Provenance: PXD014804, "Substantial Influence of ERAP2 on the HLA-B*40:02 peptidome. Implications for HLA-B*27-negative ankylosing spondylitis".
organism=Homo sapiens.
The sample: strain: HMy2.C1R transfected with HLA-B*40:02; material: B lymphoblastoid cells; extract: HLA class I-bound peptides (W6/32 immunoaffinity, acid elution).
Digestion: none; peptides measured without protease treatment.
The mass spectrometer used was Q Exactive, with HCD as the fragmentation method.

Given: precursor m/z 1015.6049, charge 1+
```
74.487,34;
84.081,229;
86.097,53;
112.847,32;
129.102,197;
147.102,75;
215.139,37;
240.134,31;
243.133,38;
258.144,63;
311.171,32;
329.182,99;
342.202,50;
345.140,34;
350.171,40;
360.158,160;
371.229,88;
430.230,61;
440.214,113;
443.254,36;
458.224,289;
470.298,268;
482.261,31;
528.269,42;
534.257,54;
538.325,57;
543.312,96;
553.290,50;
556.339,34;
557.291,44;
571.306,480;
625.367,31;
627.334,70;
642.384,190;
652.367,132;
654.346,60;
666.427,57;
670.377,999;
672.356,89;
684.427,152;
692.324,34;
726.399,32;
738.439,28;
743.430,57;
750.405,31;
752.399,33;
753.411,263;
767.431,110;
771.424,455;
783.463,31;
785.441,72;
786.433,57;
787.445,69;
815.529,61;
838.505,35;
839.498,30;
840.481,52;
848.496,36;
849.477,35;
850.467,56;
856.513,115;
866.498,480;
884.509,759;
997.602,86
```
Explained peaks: 815.529: y7; 329.182: b3 +AEK; 458.224: b4 +E; 571.306: b5 +L; 670.377: b6 +V; 771.424: b7 +T; 884.509: b8 +I; 440.214: b4-H2O; 652.367: b6-H2O; 753.411: b7-H2O; 866.498: b8-H2O; 430.230: a4; 543.312: a5; 642.384: a6; 743.430: a7; 856.513: a8; 997.602: parent-H2O; 215.139: internal TI; 240.134: internal EK-H2O; 243.133: internal EL; 258.144: internal EK; 342.202: internal ELV; 371.229: internal KEL; 470.298: internal KELV; 84.081: K-NH3 immonium; 86.097: L/I immonium
Proposed sequence: AEKELVTII
P(correct): 99%
Could also be: none close
Calculated mass: 1014.5961 Da; Mass error: +1.5 ppm; Cleavages seen: 7 of 8; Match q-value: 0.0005; Protein: DNA replication complex GINS protein PSF2 (GINS2, Q9Y248); Residues: 10-18; Protein's organism: Homo sapiens; Order not fixed by the main ion series: A1-E2